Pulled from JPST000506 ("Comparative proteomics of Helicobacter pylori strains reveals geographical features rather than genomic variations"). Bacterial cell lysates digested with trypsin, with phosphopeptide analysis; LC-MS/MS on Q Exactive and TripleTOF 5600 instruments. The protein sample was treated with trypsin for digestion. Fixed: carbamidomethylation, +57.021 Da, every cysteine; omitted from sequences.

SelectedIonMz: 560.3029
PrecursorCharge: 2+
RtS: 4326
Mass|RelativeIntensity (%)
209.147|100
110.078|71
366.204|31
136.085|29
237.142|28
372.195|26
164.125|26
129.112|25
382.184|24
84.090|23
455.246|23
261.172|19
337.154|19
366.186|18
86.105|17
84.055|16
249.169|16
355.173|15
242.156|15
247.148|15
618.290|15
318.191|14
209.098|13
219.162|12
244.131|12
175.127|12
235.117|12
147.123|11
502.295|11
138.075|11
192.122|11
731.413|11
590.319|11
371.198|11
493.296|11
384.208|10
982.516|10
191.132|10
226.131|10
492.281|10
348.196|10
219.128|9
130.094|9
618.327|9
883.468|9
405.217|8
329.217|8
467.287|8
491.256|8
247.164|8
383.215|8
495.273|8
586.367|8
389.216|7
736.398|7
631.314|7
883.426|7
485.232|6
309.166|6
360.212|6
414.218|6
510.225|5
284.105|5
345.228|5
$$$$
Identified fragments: {"b(2)-H2O": 219.128, "y(2)-NH3": 244.131, "b(3)-H2O": 366.186, "b(6)²⁺": 366.204, "y(3)-NH3": 372.195, "b(3)": 384.208, "y(3)": 389.216, "b(4)": 455.246, "y(4)": 502.295, "y(6)": 736.398, "y(7)": 883.468, "y(8)": 982.516}
Best candidate: HVFAYLQNK
P(correct): 0.99
Mods: none; Formula: C53H78N14O13; Bonds covered: 6 of 8; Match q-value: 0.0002; Protein's organism: Helicobacter pylori